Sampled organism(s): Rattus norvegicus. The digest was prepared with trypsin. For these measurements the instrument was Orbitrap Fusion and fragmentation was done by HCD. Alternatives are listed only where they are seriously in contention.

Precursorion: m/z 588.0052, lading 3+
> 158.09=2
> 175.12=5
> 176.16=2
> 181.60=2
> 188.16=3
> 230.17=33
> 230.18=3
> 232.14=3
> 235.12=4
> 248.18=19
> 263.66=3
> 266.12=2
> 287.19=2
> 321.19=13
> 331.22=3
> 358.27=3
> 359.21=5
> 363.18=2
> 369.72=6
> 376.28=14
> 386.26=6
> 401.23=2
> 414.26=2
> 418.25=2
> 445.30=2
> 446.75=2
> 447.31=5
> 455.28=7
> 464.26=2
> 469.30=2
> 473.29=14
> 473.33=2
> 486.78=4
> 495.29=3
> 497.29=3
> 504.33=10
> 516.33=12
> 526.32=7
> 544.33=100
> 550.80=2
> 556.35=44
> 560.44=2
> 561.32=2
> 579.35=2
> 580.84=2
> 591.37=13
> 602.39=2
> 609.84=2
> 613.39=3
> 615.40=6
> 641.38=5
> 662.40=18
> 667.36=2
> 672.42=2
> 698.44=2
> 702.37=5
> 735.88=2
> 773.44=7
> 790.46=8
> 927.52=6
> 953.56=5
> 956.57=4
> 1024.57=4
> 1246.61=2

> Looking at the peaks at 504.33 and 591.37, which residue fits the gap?
The residue matching the gap of 87.04 is serine (S), residue mass 87.03.

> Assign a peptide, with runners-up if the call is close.
* (+229.16)-GVSAPPPHQASGAK(+229.16) (confident, 99%)

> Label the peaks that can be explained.
544.33: b_4, 230.17: whole tag, 662.40: y_5, 376.28: y_1, 473.29: b_3, 591.37: y_4, 516.33: a_4, 504.33: y_3, 790.46: y_6, 773.44: y_6-NH3, 455.28: b_3-H2O, 526.32: b_4-H2O, 386.26: b_2, 927.52: y_7, 641.38: b_5, 447.31: y_2, 235.12: int. PH, 1024.57: y_8, 486.78: b_8²⁺, 358.27: a_2, 613.39: a_5, 266.12: int. HQ, 561.32: y_9²⁺, 445.30: a_3, 287.19: b_1, 609.84: y_10²⁺, 464.26: y_7²⁺, 363.18: int. PHQ, 550.80: b_9²⁺

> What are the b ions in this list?
b1, b2, b3, b4, b5, b8 and b9.

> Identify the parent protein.
Sorting nexin (Snx18, D3ZZ38), residues 198 to 211.